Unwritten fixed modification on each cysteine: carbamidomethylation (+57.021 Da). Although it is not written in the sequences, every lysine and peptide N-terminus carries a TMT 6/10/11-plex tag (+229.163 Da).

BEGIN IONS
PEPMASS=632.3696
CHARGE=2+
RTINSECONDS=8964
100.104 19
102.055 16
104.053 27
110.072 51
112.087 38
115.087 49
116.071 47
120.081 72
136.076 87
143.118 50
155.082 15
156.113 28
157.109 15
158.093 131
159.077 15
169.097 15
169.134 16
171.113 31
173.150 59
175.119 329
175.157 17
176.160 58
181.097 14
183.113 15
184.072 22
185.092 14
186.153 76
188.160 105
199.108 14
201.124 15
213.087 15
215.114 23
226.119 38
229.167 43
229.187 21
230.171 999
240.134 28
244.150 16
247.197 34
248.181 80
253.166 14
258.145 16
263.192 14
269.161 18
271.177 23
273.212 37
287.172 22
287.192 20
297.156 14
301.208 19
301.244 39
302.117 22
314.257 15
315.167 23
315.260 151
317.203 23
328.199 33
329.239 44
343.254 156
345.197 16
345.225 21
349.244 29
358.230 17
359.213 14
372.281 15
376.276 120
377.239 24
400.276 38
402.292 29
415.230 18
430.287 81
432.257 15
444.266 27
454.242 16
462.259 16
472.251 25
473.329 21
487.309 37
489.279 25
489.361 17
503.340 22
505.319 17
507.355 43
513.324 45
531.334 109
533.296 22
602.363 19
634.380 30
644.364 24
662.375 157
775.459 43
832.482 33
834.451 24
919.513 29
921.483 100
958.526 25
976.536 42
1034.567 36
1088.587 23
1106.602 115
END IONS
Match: LSTMLGSGLR
Confidence: 0.99
PTMs: only the fixed ones
Elemental formula: C51[13C]4H99N14[15N]O16S
Monoisotopic mass: 1262.7219 Da
Mass error: +2.1 ppm
Intensity explained: 57%
Source protein: Pseudouridine synthase RsuA/RluA-like domain-containing protein (EMIHUDRAFT_454260, R1DY36)
Neutral mass: 1262.725 Da
Order not fixed by the main ion series: none
What each peak is:
104.053 → imm M
112.087 → imm R-NH3
157.109 → y1-H2O
158.093 → y1-NH3
175.119 → y1
230.171 → whole tag
240.134 → int(LGS-H2O)
258.145 → int(LGS)
271.177 → y2-NH3
315.167 → int(LGSG)
315.260 → a1
328.199 → y3-NH3
343.254 → b1
345.225 → y3
402.292 → a2
415.230 → y4-NH3
430.287 → b2
432.257 → y4
472.251 → y5-NH3
489.279 → y5
503.340 → a3
513.324 → b3-H2O
531.334 → b3
602.363 → y6
634.380 → a4
644.364 → b4-H2O
662.375 → b4
775.459 → b5
832.482 → b6
834.451 → y8
919.513 → b7
921.483 → y9
958.526 → b8-H2O
976.536 → b8

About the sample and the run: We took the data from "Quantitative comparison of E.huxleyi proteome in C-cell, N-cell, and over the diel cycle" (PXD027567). The sample was taken from Emiliania huxleyi. Protein digestion was performed with trypsin. Instrument: Q Exactive HF, HCD.